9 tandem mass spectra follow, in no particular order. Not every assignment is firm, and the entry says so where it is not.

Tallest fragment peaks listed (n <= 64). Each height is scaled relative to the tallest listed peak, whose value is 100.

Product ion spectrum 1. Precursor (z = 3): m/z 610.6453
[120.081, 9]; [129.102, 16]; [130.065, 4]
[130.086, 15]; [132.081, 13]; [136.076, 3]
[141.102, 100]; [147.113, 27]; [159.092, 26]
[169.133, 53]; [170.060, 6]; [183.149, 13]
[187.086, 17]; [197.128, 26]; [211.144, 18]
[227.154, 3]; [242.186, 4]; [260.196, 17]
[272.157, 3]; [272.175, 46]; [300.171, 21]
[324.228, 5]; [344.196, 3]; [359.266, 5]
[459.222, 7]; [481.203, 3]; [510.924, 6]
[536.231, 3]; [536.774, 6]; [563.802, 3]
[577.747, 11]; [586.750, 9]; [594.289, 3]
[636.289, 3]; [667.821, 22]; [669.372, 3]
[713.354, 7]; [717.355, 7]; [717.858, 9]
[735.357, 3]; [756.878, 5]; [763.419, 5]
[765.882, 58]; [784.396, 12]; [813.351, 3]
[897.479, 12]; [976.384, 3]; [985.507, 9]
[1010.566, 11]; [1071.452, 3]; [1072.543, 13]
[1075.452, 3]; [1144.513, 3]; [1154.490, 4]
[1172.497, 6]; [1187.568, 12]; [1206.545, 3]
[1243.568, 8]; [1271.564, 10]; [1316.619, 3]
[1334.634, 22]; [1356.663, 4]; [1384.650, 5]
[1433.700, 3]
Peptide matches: no peptide assigned

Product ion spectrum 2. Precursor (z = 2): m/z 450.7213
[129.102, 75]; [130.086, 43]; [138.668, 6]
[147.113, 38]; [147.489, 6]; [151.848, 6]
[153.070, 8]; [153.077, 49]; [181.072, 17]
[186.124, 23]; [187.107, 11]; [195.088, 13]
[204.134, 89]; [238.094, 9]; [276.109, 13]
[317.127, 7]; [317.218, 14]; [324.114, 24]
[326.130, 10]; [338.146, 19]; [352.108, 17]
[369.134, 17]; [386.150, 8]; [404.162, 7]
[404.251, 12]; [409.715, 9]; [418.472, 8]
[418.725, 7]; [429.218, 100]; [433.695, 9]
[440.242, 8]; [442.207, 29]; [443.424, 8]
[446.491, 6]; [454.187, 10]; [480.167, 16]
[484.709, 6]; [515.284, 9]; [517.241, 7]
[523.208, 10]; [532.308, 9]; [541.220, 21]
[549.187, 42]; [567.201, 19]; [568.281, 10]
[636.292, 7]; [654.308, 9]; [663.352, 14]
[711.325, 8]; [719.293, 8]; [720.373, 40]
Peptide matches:
1. (+43.01)-HGMQSLGK, strong
Precursor error: -0.3 ppm
Peak annotations:
129.102	y1-H2O
130.086	y1-NH3
147.113	y1
153.077	a1
181.072	b1
186.124	y2-H2O
187.107	y2-NH3
204.134	y2
238.094	b2
317.127	internal-GMQ
317.218	y3
369.134	b3
404.162	internal-GMQS
404.251	y4
442.207	prec-NH3^2
480.167	b4-NH3
515.284	y5-NH3
532.308	y5
567.201	b5-NH3
663.352	y6
720.373	y7

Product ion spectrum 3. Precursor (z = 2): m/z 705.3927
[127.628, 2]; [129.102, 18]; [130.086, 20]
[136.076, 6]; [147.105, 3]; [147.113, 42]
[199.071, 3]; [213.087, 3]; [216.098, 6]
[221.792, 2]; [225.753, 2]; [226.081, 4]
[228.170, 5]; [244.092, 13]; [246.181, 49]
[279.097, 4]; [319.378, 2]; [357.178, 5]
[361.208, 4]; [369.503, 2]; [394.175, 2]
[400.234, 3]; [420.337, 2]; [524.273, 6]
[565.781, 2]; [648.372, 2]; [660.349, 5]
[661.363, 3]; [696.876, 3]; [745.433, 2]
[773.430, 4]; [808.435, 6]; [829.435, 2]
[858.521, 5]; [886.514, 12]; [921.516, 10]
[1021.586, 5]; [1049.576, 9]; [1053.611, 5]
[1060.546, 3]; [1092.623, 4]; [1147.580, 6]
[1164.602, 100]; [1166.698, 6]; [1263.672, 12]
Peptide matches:
1. NELFRLIYDVK, very strong
Precursor error: -0.4 ppm
Peak annotations:
129.102	y1-H2O
130.086	y1-NH3
136.076	immonium Y
147.113	y1
216.098	a2
226.081	b2-H2O
228.170	y2-H2O
244.092	b2
246.181	y2
279.097	internal-YD
357.178	b3
361.208	y3
524.273	y4
648.372	y10^2
660.349	b5
696.876	prec-NH3^2
745.433	a6
773.430	b6
858.521	a7
886.514	b7
1021.586	a8
1049.576	b8
1053.611	y8
1147.580	b9-NH3
1164.602	b9
1166.698	y9
1263.672	b10

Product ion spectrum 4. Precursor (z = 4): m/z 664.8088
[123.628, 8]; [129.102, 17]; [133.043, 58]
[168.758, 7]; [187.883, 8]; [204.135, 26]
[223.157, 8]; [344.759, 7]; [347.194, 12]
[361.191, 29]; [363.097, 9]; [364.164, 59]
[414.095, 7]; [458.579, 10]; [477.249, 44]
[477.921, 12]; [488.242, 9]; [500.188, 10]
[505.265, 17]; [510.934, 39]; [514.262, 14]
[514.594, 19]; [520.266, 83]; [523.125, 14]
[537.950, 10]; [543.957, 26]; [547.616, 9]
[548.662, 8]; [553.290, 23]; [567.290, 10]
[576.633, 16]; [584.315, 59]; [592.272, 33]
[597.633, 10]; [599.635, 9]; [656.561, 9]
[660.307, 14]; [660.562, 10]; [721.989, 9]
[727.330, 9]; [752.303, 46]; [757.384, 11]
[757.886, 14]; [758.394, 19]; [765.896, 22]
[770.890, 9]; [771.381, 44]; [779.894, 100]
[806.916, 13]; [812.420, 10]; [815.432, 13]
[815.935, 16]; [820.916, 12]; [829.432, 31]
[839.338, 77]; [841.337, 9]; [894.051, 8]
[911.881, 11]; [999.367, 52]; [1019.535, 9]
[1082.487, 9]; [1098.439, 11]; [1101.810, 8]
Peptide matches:
1. (+43.01)-RGLVDHLSRHTGGEVC(+57.02)SC(+57.02)DIC(+57.02)GK, weak
Peak annotations:
129.102	y1-H2O
133.043	immonium C(cam)
204.135	y2
361.191	b6^2
363.097	internal-SC(+57.02)D
364.164	y3
477.249	y4
500.188	y8^2
520.266	b14^3
523.125	internal-C(+57.02)SC(+57.02)D
553.290	b15^3
567.290	b5-NH3
584.315	b5
592.272	y5
660.307	prec-H2O^4
660.562	prec-H2O^4 13C
727.330	b19^3
752.303	y6
770.890	b14-H2O^2
771.381	b14-NH3^2
779.894	b14^2
820.916	b15-NH3^2
829.432	b15^2
839.338	y7
911.881	y16^2
999.367	y8
1098.439	y9

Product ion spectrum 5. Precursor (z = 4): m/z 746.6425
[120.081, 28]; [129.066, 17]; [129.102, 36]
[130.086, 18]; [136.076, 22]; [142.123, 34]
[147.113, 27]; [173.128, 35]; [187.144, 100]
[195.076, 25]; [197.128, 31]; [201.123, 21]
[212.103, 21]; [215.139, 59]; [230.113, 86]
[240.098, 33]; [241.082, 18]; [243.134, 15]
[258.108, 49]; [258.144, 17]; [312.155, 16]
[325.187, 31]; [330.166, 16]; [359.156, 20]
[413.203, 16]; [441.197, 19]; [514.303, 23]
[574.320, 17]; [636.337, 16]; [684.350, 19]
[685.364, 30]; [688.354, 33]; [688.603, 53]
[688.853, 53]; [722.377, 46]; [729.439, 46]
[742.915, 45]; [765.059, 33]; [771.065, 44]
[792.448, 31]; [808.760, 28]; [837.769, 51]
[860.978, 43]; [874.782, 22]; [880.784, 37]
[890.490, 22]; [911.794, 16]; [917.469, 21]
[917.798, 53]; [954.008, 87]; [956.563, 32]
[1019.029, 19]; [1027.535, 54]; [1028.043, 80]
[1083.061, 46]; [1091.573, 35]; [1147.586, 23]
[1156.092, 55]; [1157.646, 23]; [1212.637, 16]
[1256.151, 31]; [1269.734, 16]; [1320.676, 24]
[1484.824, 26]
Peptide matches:
1. ITQESLEQFGEHVSQLEANIARVQQK with an M+1 precursor, strong
Peak annotations:
120.081	immonium F
129.102	y1-H2O
130.086	y1-NH3
147.113	y1
173.128	internal-SL-CO
187.144	a2
197.128	b2-H2O
201.123	internal-SL
212.103	internal-TQ-H2O
215.139	b2
230.113	internal-TQ
240.098	internal-QE-H2O
243.134	internal-LE
258.108	internal-QE
258.144	y2-NH3
312.155	internal-ESL-H2O
325.187	b3-H2O
330.166	internal-ESL
359.156	internal-TQE
514.303	y9^2
574.320	y15^3
636.337	y17^3
685.364	y18^3
729.439	y6
742.915	y13^2
771.065	y20^3
792.448	y14^2
808.760	y21^3
837.769	y22^3
860.978	y15^2
880.784	y23^3
954.008	y17^2
956.563	y8
1019.029	y18-NH3^2
1027.535	y18^2
1028.043	y18^2 13C
1083.061	y19-NH3^2
1091.573	y19^2
1147.586	y20-NH3^2
1156.092	y20^2
1212.637	y21^2
1256.151	y22^2
1269.734	y11
1320.676	y23^2
1484.824	y13

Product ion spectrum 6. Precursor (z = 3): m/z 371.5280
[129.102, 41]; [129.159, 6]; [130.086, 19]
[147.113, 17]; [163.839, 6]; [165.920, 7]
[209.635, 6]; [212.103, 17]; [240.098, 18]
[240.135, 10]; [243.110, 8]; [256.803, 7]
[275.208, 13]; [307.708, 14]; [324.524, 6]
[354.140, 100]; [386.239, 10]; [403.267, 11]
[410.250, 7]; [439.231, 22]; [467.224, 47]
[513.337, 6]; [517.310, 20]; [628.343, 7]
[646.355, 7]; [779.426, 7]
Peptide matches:
1. QE(-18.01)NLENQKK, weak
2. QENLE(-18.01)NQKK, very weak
Positional isomers that this scan does not fully resolve.
Peak annotations, assuming the first:
129.102	y1-H2O
130.086	y1-NH3
147.113	y1
212.103	a2
240.098	b2
243.110	internal-NQ
275.208	y2
354.140	b3
386.239	y3-NH3
403.267	y3
439.231	a4
467.224	b4
517.310	y4
628.343	y5-H2O
646.355	y5

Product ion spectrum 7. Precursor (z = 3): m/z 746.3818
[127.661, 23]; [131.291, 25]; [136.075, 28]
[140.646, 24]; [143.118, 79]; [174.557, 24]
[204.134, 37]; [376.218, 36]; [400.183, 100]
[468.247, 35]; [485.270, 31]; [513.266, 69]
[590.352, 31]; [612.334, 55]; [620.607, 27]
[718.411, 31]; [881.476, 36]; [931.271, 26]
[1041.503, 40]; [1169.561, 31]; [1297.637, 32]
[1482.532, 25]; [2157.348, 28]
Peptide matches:
1. (+57.02)-LNDLVSQLQQC(+57.02)YQLTTAGK, moderate
Peak annotations:
136.075	immonium Y
143.118	a1
204.134	y2
376.218	y4
400.183	b3
485.270	a4
513.266	b4
590.352	y6
612.334	b5
718.411	y7
881.476	y8
1041.503	y9
1169.561	y10

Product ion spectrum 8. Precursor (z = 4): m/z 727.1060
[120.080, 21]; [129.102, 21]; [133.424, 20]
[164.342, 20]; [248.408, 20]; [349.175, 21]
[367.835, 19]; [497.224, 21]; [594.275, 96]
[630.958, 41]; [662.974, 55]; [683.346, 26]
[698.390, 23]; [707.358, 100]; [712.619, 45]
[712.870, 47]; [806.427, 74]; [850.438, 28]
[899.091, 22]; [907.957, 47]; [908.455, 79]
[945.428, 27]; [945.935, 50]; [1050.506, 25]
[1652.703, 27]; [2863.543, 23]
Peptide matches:
1. LPGHN(+0.98)GSVNDVDFHRNEPIVLSASSDK, moderate
2. LPGHNGSVN(+0.98)DVDFHRNEPIVLSASSDK, very weak
Positional isomers that this scan does not fully resolve.
Peak annotations, assuming the first:
120.080	immonium F
129.102	y1-H2O
349.175	y3
594.275	y6
662.974	b18^3
707.358	y7
806.427	y8
850.438	y15^2
899.091	y25^3
907.957	y16^2
908.455	y16^2 13C
945.428	b17^2
945.935	b17^2 13C
1050.506	b19^2

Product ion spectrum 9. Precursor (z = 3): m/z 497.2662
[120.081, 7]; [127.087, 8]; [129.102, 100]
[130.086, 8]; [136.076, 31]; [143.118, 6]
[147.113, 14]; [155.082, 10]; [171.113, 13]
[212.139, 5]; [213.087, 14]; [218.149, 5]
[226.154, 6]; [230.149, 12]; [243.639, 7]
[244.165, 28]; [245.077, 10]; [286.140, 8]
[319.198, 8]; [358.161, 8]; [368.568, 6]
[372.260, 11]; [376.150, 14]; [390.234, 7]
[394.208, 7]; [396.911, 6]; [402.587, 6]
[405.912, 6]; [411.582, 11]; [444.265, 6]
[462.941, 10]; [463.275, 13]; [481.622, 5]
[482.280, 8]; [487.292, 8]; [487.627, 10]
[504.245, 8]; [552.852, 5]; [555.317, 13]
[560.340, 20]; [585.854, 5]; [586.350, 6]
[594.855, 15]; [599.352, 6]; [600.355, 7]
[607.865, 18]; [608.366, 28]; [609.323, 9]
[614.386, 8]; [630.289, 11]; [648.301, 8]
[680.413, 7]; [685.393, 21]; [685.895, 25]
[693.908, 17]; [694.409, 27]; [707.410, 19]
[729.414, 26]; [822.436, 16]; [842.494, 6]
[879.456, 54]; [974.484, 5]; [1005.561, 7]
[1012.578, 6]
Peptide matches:
1. (+43.01)-TKPDYLDEIKPK, moderate
Peak annotations:
129.102	y1-H2O
130.086	y1-NH3
136.076	immonium Y
147.113	y1
226.154	y2-H2O
244.165	y2
372.260	y3
609.323	y10^2
614.386	y5
630.289	b5-H2O
648.301	b5
729.414	y6
842.494	y7
1005.561	y8

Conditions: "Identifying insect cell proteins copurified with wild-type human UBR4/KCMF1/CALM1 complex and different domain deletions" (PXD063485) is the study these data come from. Taxonomy: Trichoplusia ni. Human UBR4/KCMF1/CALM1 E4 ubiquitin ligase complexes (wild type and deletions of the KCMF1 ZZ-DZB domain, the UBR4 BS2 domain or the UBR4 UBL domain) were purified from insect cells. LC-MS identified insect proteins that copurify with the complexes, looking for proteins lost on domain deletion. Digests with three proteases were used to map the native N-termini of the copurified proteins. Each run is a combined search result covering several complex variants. Protease: trypsin. Acquisition: HCD on Orbitrap Exploris 480.